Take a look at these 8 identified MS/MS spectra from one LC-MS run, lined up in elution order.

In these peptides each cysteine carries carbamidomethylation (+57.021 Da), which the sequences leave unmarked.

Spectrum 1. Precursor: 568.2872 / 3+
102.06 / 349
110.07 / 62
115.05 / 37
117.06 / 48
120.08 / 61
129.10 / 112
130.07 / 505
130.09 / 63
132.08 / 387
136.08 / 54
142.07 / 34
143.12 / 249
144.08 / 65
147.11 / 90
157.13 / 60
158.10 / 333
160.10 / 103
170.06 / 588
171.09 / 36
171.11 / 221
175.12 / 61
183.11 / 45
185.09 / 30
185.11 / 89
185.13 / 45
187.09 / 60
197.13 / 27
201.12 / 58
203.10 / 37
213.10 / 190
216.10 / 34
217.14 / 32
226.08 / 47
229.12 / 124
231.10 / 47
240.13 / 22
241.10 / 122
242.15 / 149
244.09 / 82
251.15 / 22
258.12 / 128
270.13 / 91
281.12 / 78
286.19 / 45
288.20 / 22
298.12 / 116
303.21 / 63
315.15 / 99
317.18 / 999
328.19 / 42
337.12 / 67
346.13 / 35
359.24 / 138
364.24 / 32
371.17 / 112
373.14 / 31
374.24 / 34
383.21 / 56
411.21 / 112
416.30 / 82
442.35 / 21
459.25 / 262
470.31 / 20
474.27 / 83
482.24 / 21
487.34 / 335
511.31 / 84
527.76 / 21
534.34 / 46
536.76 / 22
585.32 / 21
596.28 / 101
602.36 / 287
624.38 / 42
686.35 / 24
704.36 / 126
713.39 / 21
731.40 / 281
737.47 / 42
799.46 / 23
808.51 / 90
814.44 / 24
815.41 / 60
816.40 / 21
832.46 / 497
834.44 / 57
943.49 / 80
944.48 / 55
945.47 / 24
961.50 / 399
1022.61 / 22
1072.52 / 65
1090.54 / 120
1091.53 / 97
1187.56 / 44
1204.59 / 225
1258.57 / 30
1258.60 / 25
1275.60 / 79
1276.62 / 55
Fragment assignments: 147.11 is y1 | 303.21 is y2 | 416.30 is y3 | 487.34 is y4 | 602.36 is y5 | 731.40 is y6 | 832.46 is y7 | 961.50 is y8 | 1090.54 is y9 | 1204.59 is y10 | 258.12 is b2 | 315.15 is b3 | 129.10 is y1-H2O | 130.09 is y1-NH3 | 286.19 is y2-NH3 | 470.31 is y4-NH3 | 713.39 is y6-H2O | 814.44 is y7-H2O | 943.49 is y8-H2O | 944.48 is y8-NH3 | 1072.52 is y9-H2O | 536.76 is y9-H2O²⁺ | 1187.56 is y10-NH3 | 1258.60 is y11-NH3 | 596.28 is b6-NH3 | 242.15 is internal AGL | 346.13 is internal TED | 373.14 is internal NEE | 102.06 is imm E
Ranking:
1) WAGLANEETEDALRK (near certain)
Modifications: none
Backbone bonds with an ion: 12 of 14
Looks chimeric with: LDVAIIHVQK, charge 2, m/z 568.35; its peaks: 229.12 is b2 | 328.19 is b3 | 374.24 is y3 | 624.38 is y5 | 737.47 is y6 | 808.51 is y7 | 1022.61 is y9

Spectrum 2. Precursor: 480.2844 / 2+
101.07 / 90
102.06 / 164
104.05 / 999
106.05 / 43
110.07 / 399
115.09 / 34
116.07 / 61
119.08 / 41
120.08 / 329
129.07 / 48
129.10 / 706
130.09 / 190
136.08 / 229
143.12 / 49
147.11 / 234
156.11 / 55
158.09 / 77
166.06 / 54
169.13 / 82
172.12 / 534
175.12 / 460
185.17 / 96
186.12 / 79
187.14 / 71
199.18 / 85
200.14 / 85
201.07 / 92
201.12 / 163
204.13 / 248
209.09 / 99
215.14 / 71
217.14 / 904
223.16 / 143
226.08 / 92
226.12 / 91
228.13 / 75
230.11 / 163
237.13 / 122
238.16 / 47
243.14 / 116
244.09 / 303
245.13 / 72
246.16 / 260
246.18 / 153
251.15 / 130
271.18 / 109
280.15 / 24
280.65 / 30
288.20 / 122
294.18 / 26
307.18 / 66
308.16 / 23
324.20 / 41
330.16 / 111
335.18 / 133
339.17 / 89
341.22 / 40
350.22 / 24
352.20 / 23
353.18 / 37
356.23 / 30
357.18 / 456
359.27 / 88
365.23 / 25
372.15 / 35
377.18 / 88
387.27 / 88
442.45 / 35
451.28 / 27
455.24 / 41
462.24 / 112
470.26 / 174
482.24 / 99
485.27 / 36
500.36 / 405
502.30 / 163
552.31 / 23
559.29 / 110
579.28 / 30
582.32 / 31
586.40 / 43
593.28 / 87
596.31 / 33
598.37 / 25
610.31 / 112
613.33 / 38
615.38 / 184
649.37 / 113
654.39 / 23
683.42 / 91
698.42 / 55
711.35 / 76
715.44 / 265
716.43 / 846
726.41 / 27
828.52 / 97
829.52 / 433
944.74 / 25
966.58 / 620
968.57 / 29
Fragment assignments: 147.11 is y1 | 246.18 is y2 | 359.27 is y3 | 586.40 is y5 | 715.44 is y6 | 828.52 is y7 | 245.13 is b2 | 129.10 is y1-H2O | 130.09 is y1-NH3 | 217.14 is a2 | 339.17 is internal IEN-H2O | 341.22 is internal NII | 357.18 is internal IEN | 470.26 is internal IENI | 102.06 is imm E | 104.05 is imm M
Ranking:
1) MIENIIVK (near certain)
Modifications: none
Backbone bonds with an ion: 6 of 7
Looks chimeric with: MNKVHITDLVLR, charge 3, m/z 480.28; its peaks: 175.12 is y1 | 288.20 is y2 | 387.27 is y3 | 500.36 is y4 | 610.31 is b5 | 615.38 is y5 | 716.43 is y6 | 829.52 is y7 | 966.58 is y8

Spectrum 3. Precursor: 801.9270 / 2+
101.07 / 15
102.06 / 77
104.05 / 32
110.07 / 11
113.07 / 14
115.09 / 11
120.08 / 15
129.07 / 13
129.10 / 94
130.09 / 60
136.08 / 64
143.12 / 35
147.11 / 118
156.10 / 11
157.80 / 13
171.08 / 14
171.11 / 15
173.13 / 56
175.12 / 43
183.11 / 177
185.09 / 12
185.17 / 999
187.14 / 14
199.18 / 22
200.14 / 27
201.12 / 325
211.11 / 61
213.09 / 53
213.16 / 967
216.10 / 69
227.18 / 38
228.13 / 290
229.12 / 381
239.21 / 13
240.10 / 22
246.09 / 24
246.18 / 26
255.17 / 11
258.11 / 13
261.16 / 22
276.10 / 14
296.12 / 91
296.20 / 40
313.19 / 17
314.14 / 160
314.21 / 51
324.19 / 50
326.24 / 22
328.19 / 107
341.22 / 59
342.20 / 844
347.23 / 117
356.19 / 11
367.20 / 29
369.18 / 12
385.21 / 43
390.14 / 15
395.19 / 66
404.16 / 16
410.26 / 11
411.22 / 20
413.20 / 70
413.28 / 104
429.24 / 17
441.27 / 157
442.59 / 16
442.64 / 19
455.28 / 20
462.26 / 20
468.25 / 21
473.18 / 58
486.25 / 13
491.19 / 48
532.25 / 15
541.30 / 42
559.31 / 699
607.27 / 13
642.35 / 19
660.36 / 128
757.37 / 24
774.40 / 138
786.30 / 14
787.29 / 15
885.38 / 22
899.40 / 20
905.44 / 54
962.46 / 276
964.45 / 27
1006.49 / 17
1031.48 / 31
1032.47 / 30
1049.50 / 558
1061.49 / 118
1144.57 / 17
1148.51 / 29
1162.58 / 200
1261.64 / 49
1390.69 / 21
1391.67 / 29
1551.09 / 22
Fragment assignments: 147.11 is y1 | 246.18 is y2 | 347.23 is y3 | 462.26 is y4 | 559.31 is y5 | 660.36 is y6 | 774.40 is y7 | 905.44 is y8 | 962.46 is y9 | 1049.50 is y10 | 1162.58 is y11 | 1261.64 is y12 | 1390.69 is y13 | 213.16 is b2 | 342.20 is b3 | 441.27 is b4 | 129.10 is y1-H2O | 130.09 is y1-NH3 | 541.30 is y5-H2O | 642.35 is y6-H2O | 757.37 is y7-NH3 | 1031.48 is y10-H2O | 1032.47 is y10-NH3 | 1144.57 is y11-H2O | 324.19 is b3-H2O | 185.17 is a2 | 314.21 is a3 | 413.28 is a4 | 173.13 is internal IS-CO | 183.11 is internal IS-H2O | 185.09 is internal PD-CO | 201.12 is internal IS | 211.11 is internal VE-H2O | 213.09 is internal PD | 216.10 is internal NT | 229.12 is internal VE | 246.09 is internal MN | 276.10 is internal SGM | 296.12 is internal TPD-H2O | 314.14 is internal TPD | 328.19 is internal VEV | 390.14 is internal SGMN | 404.16 is internal GMNT | 413.20 is internal PDTV | 429.24 is internal EVIS | 102.06 is imm E | 104.05 is imm M
Ranking:
1) LVEVISGMNTPDTVK (near certain)
Modifications: none
Backbone bonds with an ion: 13 of 14

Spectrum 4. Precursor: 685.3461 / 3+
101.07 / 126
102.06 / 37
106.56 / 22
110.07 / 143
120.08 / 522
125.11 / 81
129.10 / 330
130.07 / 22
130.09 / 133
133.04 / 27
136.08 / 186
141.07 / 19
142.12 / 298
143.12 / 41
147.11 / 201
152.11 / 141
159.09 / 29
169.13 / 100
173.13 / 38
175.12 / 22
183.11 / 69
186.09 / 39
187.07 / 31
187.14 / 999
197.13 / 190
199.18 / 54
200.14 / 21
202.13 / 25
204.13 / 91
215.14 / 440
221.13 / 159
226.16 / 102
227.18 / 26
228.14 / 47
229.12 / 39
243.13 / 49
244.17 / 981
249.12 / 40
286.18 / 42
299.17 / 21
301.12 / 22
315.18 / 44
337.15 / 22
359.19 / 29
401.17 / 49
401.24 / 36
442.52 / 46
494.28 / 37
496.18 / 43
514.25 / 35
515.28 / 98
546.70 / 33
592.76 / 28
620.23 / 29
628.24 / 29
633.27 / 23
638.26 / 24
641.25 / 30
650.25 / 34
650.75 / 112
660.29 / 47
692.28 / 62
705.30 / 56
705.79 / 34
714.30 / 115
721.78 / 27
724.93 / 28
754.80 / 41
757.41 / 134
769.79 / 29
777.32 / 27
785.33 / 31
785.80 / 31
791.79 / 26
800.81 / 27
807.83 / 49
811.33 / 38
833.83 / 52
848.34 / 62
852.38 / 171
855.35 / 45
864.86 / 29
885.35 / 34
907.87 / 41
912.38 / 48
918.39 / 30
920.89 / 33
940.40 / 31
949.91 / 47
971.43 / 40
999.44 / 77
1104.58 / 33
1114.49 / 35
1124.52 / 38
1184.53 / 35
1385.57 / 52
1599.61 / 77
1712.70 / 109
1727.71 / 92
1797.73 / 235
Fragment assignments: 147.11 is y1 | 244.17 is y2 | 359.19 is y3 | 515.28 is y5 | 757.41 is y7 | 215.14 is b2 | 286.18 is b3 | 494.28 is b5 | 852.38 is b8 | 999.44 is b9 | 1184.53 is b11 | 129.10 is y1-H2O | 130.09 is y1-NH3 | 226.16 is y2-H2O | 197.13 is b2-H2O | 187.14 is a2 | 186.09 is internal NA | 187.07 is internal EG | 199.18 is internal II-CO | 227.18 is internal II | 243.13 is internal IE | 299.17 is internal NAI | 401.17 is internal EGVD | 496.18 is internal HNED | 102.06 is imm E | 110.07 is imm H | 120.08 is imm F
Ranking:
1) TLAAHNEDFNAIIEGVDPK (near certain)
Modifications: none
Backbone bonds with an ion: 11 of 18

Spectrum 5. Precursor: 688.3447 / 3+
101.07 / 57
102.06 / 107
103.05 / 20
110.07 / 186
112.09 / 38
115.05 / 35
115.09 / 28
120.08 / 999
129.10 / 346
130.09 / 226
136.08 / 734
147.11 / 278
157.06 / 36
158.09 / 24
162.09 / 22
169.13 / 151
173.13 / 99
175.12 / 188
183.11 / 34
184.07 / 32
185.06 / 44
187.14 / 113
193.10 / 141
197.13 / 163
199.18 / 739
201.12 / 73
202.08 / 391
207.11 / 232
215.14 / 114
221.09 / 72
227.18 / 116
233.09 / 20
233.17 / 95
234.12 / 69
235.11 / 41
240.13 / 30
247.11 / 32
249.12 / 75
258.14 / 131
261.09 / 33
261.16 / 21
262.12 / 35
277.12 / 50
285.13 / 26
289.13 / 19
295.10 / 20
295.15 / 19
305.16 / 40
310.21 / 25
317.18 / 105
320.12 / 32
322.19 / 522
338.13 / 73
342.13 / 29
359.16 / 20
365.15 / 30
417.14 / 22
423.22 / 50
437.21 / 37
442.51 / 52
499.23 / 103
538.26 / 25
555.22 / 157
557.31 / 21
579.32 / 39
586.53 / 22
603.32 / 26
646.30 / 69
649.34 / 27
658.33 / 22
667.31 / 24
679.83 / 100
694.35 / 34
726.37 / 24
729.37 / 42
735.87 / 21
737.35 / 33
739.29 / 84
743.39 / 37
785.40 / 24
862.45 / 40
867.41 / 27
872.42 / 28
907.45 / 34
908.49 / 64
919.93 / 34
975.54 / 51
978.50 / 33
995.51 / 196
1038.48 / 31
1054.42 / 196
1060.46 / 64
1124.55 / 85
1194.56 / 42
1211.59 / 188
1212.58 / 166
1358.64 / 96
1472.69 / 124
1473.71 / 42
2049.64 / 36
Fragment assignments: 147.11 is y1 | 423.22 is y3 | 538.26 is y4 | 694.35 is y5 | 908.49 is y7 | 995.51 is y8 | 1124.55 is y9 | 1211.59 is y10 | 1358.64 is y11 | 679.83 is y11²⁺ | 1472.69 is y12 | 227.18 is b2 | 129.10 is y1-H2O | 130.09 is y1-NH3 | 258.14 is y2-H2O | 978.50 is y8-NH3 | 1194.56 is y10-NH3 | 199.18 is a2 | 173.13 is internal IS-CO | 183.11 is internal IS-H2O | 184.07 is internal SN-H2O | 187.14 is internal TL-CO | 197.13 is internal TL-H2O | 201.12 is internal IS | 202.08 is internal SN | 207.11 is internal FS-CO | 215.14 is internal TL | 234.12 is internal NF-CO | 235.11 is internal FS | 249.12 is internal FE-CO | 262.12 is internal NF | 277.12 is internal FE | 365.15 is internal SNY | 102.06 is imm E | 112.09 is imm R-NH3 | 120.08 is imm F | 136.08 is imm Y
Ranking:
1) LISNYNFSESTLRDFEK (near certain)
Modifications: none
Backbone bonds with an ion: 11 of 16

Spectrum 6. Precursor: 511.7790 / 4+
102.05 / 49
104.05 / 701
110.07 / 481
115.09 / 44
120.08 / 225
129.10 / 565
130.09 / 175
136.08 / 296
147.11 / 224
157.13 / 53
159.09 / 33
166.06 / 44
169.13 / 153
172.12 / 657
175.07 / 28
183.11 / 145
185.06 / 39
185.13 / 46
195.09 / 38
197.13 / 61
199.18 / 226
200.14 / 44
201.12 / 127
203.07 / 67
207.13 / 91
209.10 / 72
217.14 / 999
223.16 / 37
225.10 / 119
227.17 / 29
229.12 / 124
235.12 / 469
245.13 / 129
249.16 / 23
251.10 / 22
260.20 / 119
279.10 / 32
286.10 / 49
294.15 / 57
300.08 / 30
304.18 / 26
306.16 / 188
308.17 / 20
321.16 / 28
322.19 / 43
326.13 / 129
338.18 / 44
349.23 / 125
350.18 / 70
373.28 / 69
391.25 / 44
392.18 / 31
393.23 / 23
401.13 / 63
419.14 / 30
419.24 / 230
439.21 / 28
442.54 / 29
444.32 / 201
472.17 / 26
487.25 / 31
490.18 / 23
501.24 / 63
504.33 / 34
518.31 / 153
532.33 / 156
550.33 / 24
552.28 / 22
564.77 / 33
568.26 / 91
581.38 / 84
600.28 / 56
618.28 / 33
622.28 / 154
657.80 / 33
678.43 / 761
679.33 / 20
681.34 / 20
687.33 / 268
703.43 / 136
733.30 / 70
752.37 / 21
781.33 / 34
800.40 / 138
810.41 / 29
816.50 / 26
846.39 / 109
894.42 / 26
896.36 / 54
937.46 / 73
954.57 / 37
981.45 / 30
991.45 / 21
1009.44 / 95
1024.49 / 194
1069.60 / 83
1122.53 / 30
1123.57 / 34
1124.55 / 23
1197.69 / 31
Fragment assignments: 147.11 is y1 | 260.20 is y2 | 373.28 is y3 | 444.32 is y4 | 581.38 is y5 | 678.43 is y6 | 954.57 is y8 | 1069.60 is y9 | 1197.69 is y10 | 245.13 is b2 | 129.10 is y1-H2O | 130.09 is y1-NH3 | 217.14 is a2 | 306.16 is internal PHA | 322.19 is internal HAL | 392.18 is internal DYI | 419.14 is internal DSDT | 419.24 is internal IPHA | 532.33 is internal PHALL | 104.05 is imm M | 110.07 is imm H | 136.08 is imm Y
Ranking:
1) MLLDSDTAKDYIPHALLK (near certain)
Modifications: none
Backbone bonds with an ion: 10 of 17

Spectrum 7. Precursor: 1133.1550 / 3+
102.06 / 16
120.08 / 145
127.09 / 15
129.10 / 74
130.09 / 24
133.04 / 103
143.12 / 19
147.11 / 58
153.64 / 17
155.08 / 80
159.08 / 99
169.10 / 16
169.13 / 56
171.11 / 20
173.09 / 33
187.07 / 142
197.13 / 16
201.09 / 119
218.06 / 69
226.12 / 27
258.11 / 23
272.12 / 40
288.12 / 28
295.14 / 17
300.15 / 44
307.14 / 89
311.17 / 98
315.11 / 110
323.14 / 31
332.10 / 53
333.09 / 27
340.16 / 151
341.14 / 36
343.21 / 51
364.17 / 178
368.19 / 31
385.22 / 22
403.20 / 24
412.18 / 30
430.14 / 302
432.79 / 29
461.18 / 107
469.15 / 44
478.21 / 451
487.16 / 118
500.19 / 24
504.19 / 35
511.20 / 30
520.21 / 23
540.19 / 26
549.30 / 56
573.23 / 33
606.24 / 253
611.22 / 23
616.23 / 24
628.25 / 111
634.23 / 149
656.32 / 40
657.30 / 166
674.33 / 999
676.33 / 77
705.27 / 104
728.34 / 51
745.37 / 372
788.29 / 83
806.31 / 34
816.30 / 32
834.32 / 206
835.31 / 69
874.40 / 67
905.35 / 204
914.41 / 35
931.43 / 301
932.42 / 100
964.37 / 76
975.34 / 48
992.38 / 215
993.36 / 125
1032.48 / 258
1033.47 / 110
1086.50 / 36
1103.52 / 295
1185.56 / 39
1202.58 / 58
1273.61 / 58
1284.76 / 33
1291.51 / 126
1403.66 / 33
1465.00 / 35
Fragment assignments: 147.11 is y1 | 307.14 is y2 | 364.17 is y3 | 478.21 is y4 | 674.33 is y6 | 745.37 is y7 | 874.40 is y8 | 931.43 is y9 | 1032.48 is y10 | 1103.52 is y11 | 1202.58 is y12 | 1273.61 is y13 | 187.07 is b2 | 300.15 is b3 | 1291.51 is b13 | 129.10 is y1-H2O | 130.09 is y1-NH3 | 461.18 is y4-NH3 | 657.30 is y6-NH3 | 728.34 is y7-NH3 | 914.41 is y9-NH3 | 1086.50 is y11-NH3 | 1185.56 is y12-NH3 | 159.08 is a2 | 127.09 is internal PG-CO | 143.12 is internal AV-CO | 155.08 is internal PG | 169.10 is internal AP | 169.13 is internal PV-CO | 171.11 is internal AV | 173.09 is internal AT | 197.13 is internal PV | 201.09 is internal AE | 218.06 is internal CG | 226.12 is internal PGA | 258.11 is internal GEA | 272.12 is internal AEA | 288.12 is internal TGE | 311.17 is internal PVN | 315.11 is internal PGC | 332.10 is internal NCG | 333.09 is internal GCD | 340.16 is internal PGAN | 368.19 is internal PVNG | 430.14 is internal PGCD | 487.16 is internal PGCDG | 500.19 is internal PGANC | 634.23 is internal PGCDGF | 102.06 is imm E | 120.08 is imm F | 133.04 is imm C(cam)
Ranking:
1) DALPGANCGACGFPGCDGFAEAVATGEAPVNGCK (very likely)
Modifications: only the fixed ones
Backbone bonds with an ion: 15 of 33

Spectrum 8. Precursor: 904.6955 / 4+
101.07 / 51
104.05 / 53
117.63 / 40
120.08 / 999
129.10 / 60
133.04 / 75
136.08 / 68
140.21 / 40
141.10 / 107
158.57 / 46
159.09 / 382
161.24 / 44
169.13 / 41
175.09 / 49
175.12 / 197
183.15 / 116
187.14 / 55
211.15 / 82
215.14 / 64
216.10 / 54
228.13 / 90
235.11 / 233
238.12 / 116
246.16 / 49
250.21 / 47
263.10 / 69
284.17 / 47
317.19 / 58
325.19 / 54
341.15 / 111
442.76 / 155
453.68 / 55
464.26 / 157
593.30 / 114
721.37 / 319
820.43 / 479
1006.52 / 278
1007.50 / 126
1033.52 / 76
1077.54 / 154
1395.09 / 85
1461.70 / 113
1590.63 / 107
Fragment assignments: 175.12 is y1 | 246.16 is y2 | 317.19 is y3 | 464.26 is y4 | 593.30 is y5 | 721.37 is y6 | 820.43 is y7 | 1006.52 is y8 | 1077.54 is y9 | 1461.70 is y13 | 215.14 is b2 | 187.14 is a2 | 183.15 is internal PI-CO | 211.15 is internal PI | 228.13 is internal LN | 325.19 is internal PLN | 101.07 is imm Q | 104.05 is imm M | 120.08 is imm F | 133.04 is imm C(cam) | 159.09 is imm W
Ranking:
1) ITDSPIGMIFPHVPLNDCFPASEAWVQEFAAR (very likely)
Modifications: only the fixed ones
Backbone bonds with an ion: 11 of 31

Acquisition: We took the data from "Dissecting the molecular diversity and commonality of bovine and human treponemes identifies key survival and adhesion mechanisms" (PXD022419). Proteolysis: trypsin. The data come from Q Exactive.